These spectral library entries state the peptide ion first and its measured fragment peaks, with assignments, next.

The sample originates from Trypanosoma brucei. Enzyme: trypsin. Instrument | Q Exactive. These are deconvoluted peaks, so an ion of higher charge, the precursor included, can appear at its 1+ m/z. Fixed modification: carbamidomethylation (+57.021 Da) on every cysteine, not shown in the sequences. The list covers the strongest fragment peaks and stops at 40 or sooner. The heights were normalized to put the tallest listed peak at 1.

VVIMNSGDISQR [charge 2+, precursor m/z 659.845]
ion 104.053: 0.50 = immonium M
ion 110.072: 0.33
ion 120.081: 0.20
ion 126.056: 0.40
ion 129.103: 0.56
ion 136.076: 0.68
ion 147.113: 0.32
ion 159.092: 0.39
ion 171.150: 0.40 = a2+
ion 175.119: 0.47 = y1+
ion 185.165: 0.27
ion 191.085: 0.26
ion 195.113: 0.26
ion 199.145: 0.50 = b2+
ion 219.080: 0.24
ion 243.133: 0.20
ion 248.161: 0.23
ion 302.118: 0.42
ion 560.279: 0.64
ion 578.277: 0.37
ion 614.320: 0.32
ion 614.837: 0.28
ion 675.342: 0.19 = y6+
ion 733.384: 0.28
ion 741.342: 0.96
ion 762.374: 0.28 = y7+
ion 786.374: 0.25
ion 822.413: 0.25
ion 858.417: 0.25 = y8-H2O+
ion 876.419: 0.65 = y8+
ion 927.423: 1.00
ion 998.464: 0.42
ion 1007.460: 0.58 = y9+
ion 1081.492: 0.23
ion 1099.496: 0.24
ion 1120.542: 0.40 = y10+
ion 1186.539: 0.29
ion 1324.710: 0.82
ion 1422.769: 0.37
ion 1518.814: 0.34
How sure: confident

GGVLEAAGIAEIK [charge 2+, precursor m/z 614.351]
ion 120.081: 0.07
ion 129.102: 0.16 = y1-H2O+
ion 130.087: 0.09 = y1-NH3+
ion 136.076: 0.11
ion 147.113: 0.20 = y1+
ion 169.097: 0.07
ion 185.165: 0.15 = internal-VL-CO
ion 186.124: 0.12 = a3+
ion 199.181: 0.25
ion 201.087: 0.07 = internal-EA
ion 213.160: 0.07 = internal-VL
ion 214.119: 0.84 = b3+
ion 215.139: 0.18 = internal-LE-CO
ion 227.175: 0.14
ion 242.150: 0.12 = internal-AGI
ion 243.134: 0.28 = internal-LE
ion 244.166: 0.11
ion 260.197: 0.27 = y2+
ion 299.208: 0.13 = a4+
ion 313.187: 0.07 = internal-AAGI
ion 314.169: 0.20 = internal-LEA
ion 327.202: 0.12 = b4+
ion 343.161: 0.09
ion 371.192: 0.08 = internal-GIAE
ion 371.230: 0.09 = y3-H2O+
ion 389.239: 0.10 = y3+
ion 424.218: 0.09
ion 428.255: 0.11
ion 442.227: 0.15
ion 460.277: 0.33 = y4+
ion 513.268: 0.16
ion 630.383: 0.51 = y6+
ion 642.309: 0.10
ion 701.420: 0.54 = y7+
ion 761.404: 0.14
ion 772.457: 1.00 = y8+
ion 883.493: 0.17 = y9-H2O+
ion 901.499: 0.99 = y9+
ion 1002.547: 0.19
ion 1014.588: 0.35 = y10+
How sure: confident

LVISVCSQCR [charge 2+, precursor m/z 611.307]
ion 102.055: 0.10
ion 110.072: 0.23
ion 120.081: 0.26
ion 129.103: 0.47
ion 130.087: 0.12
ion 136.076: 0.64
ion 147.113: 0.30
ion 159.092: 0.74
ion 173.092: 0.10
ion 173.129: 0.10
ion 175.119: 0.19 = y1+
ion 185.165: 0.76 = a2+
ion 189.087: 0.12
ion 201.124: 0.18
ion 213.160: 0.48 = b2+
ion 215.139: 0.12
ion 233.166: 0.11
ion 235.144: 0.52
ion 243.134: 0.12
ion 248.160: 0.09
ion 263.140: 0.19
ion 282.181: 0.11
ion 284.161: 0.20
ion 299.063: 0.10
ion 333.194: 0.17
ion 355.070: 0.60
ion 550.241: 0.15 = y4+
ion 570.336: 0.22
ion 674.361: 0.13
ion 702.390: 0.25
ion 710.270: 0.54 = y5+
ion 731.400: 0.13
ion 787.440: 0.10
ion 805.386: 0.16
ion 809.343: 0.31 = y6+
ion 821.377: 0.32
ion 896.371: 1.00 = y7+
ion 920.442: 0.18
ion 959.528: 0.34
ion 1009.457: 0.79 = y8+
How sure: confident